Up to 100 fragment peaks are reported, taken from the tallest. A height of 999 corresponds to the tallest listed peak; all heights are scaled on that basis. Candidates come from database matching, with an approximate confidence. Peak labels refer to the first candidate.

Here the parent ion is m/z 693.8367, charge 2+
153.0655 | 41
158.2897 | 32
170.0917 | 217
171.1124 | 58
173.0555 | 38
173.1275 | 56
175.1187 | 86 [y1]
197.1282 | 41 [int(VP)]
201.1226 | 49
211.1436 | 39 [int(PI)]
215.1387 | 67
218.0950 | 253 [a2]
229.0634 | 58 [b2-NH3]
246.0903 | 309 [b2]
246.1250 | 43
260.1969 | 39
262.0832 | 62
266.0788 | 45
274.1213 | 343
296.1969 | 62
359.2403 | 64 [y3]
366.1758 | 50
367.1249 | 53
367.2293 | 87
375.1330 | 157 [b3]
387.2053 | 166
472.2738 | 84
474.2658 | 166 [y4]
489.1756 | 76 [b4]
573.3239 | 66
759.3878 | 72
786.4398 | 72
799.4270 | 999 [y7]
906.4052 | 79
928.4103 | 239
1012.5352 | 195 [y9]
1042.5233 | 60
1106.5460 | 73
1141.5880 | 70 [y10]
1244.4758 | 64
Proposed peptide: NMENVPIDDAIR (confidence 99%)
PTMs: none
Monoisotopic mass: 1385.6609 Da
Precursor error: -1.5 ppm
Matched intensity: 52%
Measured neutral mass: 1385.659 Da
Residues the ladder does not order: N1-M2, P6-D8, A10-I11

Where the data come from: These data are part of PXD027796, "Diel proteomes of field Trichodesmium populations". Sample details: organism: Trichodesmium; material: colonies of mixed morphology; setting: open ocean surface, subtropical Atlantic; extract: SDS protein extract, tryptic digest. Digestion enzyme: trypsin. The experiment used Q Exactive HF as its mass spectrometer.